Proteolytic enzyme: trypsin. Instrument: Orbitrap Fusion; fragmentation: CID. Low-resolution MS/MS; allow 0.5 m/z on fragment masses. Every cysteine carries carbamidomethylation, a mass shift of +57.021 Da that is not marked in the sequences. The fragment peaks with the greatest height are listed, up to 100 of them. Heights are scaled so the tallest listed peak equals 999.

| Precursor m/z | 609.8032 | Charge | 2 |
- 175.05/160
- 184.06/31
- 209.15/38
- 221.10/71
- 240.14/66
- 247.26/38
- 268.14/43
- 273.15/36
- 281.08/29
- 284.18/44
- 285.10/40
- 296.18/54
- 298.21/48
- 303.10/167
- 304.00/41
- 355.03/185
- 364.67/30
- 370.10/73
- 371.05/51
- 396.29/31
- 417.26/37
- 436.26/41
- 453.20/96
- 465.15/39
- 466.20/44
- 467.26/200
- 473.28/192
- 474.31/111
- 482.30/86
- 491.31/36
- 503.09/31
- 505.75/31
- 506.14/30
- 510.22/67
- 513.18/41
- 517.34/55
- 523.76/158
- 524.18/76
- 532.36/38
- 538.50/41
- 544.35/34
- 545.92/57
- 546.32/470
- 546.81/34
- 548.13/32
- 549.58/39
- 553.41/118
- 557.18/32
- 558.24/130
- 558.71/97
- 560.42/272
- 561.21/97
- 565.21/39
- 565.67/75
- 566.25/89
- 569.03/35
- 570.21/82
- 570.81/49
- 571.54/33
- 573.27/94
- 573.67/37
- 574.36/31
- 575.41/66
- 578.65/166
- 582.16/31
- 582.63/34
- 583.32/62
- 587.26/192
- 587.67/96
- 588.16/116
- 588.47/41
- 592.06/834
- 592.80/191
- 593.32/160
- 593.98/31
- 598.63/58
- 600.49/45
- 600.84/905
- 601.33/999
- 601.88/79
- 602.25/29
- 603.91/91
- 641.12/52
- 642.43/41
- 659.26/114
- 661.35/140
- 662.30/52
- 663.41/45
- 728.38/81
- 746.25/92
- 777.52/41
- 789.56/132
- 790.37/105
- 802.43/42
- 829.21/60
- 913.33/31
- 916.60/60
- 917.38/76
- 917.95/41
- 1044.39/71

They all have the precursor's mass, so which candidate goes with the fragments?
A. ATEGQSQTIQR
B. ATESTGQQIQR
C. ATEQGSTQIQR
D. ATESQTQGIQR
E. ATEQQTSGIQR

Candidate E.

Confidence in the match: 99%
Peaks accounted for:
175.05 y1
303.10 y2
473.28 y4
560.42 y5
661.35 y6
789.56 y7
917.38 y8
523.76 y9 2+
558.24 b5
659.26 b6
746.25 b7
1044.39 b10
284.18 b3-H2O
728.38 b7-H2O
600.84 precursor-H2O 2+
662.30 y6 isotope